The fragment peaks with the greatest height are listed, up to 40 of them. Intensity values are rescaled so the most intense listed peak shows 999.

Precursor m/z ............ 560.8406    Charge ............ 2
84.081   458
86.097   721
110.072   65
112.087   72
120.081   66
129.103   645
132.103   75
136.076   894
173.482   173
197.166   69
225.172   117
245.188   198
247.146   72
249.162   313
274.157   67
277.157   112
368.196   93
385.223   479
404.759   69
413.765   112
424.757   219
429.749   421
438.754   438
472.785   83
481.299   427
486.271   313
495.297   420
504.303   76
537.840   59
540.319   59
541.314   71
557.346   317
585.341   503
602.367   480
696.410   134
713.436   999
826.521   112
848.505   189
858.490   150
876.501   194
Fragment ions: 132.103 is y1+; 245.188 is y2+; 385.223 is b3+; 486.271 is b4+; 585.341 is b5+; 713.436 is b6+; 876.501 is b7+; 438.754 is b7++; 495.297 is b8++; 368.196 is b3-NH3+; 696.410 is b6-NH3+; 858.490 is b7-H2O+; 429.749 is b7-H2O++; 557.346 is a5+; 848.505 is a7+; 249.162 is internal YL-CO; 277.157 is internal YL; 84.081 is K-NH3 immonium; 86.097 is L/I immonium; 112.087 is R-NH3 immonium; 136.076 is Y immonium
Top hit: RLDTVKYLL
Estimated confidence: 0.99
Intensity explained: 71%
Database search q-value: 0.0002
Measured neutral mass: 1119.667 Da

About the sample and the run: Taxonomy: Homo sapiens. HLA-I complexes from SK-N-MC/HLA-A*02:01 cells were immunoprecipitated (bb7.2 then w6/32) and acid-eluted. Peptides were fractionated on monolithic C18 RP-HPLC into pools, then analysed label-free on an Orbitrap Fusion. Enzyme field: none; sample not digested. Instrument = Orbitrap Fusion; fragmentation = HCD.